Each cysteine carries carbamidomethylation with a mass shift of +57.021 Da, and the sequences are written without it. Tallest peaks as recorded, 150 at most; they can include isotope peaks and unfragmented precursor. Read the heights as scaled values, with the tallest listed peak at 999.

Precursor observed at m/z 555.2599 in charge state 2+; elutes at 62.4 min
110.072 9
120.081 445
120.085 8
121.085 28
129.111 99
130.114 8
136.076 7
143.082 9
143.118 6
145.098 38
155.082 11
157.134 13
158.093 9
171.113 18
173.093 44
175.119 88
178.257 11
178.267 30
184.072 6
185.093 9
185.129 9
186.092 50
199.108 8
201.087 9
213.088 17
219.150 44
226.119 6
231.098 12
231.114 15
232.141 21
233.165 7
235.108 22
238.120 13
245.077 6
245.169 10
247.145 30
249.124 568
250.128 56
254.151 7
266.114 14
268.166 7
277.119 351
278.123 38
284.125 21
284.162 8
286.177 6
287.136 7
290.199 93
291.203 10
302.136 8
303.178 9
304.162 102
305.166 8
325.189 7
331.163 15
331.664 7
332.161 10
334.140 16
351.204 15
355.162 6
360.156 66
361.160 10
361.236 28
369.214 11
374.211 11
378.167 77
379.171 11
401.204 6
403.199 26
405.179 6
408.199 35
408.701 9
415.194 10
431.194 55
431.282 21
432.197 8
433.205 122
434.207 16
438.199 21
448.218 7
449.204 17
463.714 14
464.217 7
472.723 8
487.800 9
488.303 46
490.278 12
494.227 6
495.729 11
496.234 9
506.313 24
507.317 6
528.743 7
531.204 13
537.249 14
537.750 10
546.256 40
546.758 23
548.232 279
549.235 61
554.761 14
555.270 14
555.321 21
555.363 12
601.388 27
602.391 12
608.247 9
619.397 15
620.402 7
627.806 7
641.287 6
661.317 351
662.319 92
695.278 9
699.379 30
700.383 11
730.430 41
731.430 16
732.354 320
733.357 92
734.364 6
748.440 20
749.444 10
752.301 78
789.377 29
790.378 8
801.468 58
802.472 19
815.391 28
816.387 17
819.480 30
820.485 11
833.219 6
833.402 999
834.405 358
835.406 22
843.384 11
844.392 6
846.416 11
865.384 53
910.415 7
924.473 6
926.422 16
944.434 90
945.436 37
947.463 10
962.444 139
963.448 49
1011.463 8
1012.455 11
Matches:
1. FETAIDEER 99%
Formula: C47H72N12O19
Monoisotopic mass: 1108.5037 Da
Intensity explained: 77%
Bond coverage: 8 of 8
Protein: Citramalate synthase (leuA1, Q2KAB4)
Neutral mass: 1108.505 Da
Order not shown by the fragments: none
What each peak is: 175.119: y1+ | 304.162: y2+ | 433.205: y3+ | 548.232: y4+ | 661.317: y5+ | 331.163: y5++ | 732.354: y6+ | 833.402: y7+ | 962.444: y8+ | 277.119: b2+ | 378.167: b3+ | 449.204: b4+ | 158.093: y1-NH3+ | 287.136: y2-NH3+ | 415.194: y3-H2O+ | 531.204: y4-NH3+ | 815.391: y7-H2O+ | 408.199: y7-H2O++ | 944.434: y8-H2O+ | 472.723: y8-H2O++ | 360.156: b3-H2O+ | 431.194: b4-H2O+ | 249.124: a2+ | 546.256: p-H2O++ | 145.098: internal TA-CO | 155.082: internal TA-H2O | 157.134: internal AI-CO | 173.093: internal TA | 185.129: internal AI | 213.088: internal ET-H2O | 231.098: internal ET | 245.077: internal DE | 268.166: internal TAI-H2O | 284.125: internal ETA-H2O | 286.177: internal TAI | 302.136: internal ETA | 401.204: internal TAID | 120.081: F immonium | 121.085: F immonium 13C | 250.128: a2+ 13C | 278.123: b2+ 13C | 305.166: y2+ 13C | 331.664: y5++ 13C | 361.160: b3-H2O+ 13C | 379.171: b3+ 13C | 408.701: y7-H2O++ 13C | 432.197: b4-H2O+ 13C | 434.207: y3+ 13C | 546.758: p-H2O++ 13C | 549.235: y4+ 13C | 662.319: y5+ 13C | 733.357: y6+ 13C | 734.364: y6+ 13C2 | 816.387: y7-H2O+ 13C | 834.405: y7+ 13C | 835.406: y7+ 13C2 | 945.436: y8-H2O+ 13C | 963.448: y8+ 13C

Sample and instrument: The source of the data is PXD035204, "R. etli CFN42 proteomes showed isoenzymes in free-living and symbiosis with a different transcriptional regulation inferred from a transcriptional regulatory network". Sample from Rhizobium etli CFN 42. Conditions of this sample: strain: CFN42; material: free-living cells; setting: free-living culture; time: 6 h growth; medium: minimal medium with ammonium chloride and succinate. Proteolysis: trypsin. The instrument in this experiment was LTQ; ions were fragmented by HCD.